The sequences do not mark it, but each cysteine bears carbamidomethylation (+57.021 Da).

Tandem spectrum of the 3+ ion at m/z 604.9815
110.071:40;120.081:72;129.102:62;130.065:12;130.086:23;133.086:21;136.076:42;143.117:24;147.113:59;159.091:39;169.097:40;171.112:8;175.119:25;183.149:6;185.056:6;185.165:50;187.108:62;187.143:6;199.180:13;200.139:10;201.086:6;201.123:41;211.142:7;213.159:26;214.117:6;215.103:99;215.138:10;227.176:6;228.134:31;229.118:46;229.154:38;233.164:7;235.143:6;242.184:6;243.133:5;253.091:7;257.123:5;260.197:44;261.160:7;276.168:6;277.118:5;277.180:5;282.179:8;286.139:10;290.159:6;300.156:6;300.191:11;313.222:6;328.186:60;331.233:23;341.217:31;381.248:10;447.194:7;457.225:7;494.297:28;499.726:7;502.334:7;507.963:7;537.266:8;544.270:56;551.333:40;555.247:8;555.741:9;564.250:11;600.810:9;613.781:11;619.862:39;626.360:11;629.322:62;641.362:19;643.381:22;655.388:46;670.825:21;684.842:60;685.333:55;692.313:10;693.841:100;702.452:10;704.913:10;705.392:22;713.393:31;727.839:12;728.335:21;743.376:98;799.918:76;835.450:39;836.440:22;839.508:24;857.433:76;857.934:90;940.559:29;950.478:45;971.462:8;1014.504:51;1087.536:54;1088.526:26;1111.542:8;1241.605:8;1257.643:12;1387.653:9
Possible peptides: {"VDLVEGLHDGHFYALK": "almost certain, 99%"}
PTMs: none
Calculated monoisotopic mass: 1811.9206 Da
Precursor mass error: +1.1 ppm
Bonds covered: 14 of 15
Protein's organism: Homo sapiens
Measured neutral mass: 1811.923 Da
Stretches of unproven order: G10-H11
Fragment ions:
110.071  H immonium
120.081  F immonium
129.102  y1-H2O+
130.086  y1-NH3+
136.076  Y immonium
143.117  GL-CO internal
147.113  y1+
171.112  GL internal
185.165  LV-CO internal
187.108  a2+
201.123  DL-CO internal
213.159  LV internal
215.103  b2+
229.118  DL internal
242.184  y2-H2O+
253.091  HD internal
260.197  y2+
286.139  VEG internal
300.156  EGL internal
300.191  a3+
313.222  y3-H2O+
328.186  b3+
331.233  y3+
494.297  y4+
544.270  y9++
600.810  y10++
629.322  y11++
641.362  y5+
684.842  y12-H2O++
685.333  y12-NH3++
693.841  y12++
743.376  y13++
799.918  y14++
835.450  y7+
857.433  y15++
857.934  y15++ M+1
950.478  y8+
1087.536  y9+
1257.643  y11+

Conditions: The sample under study is from Homo sapiens. These are HCD spectra.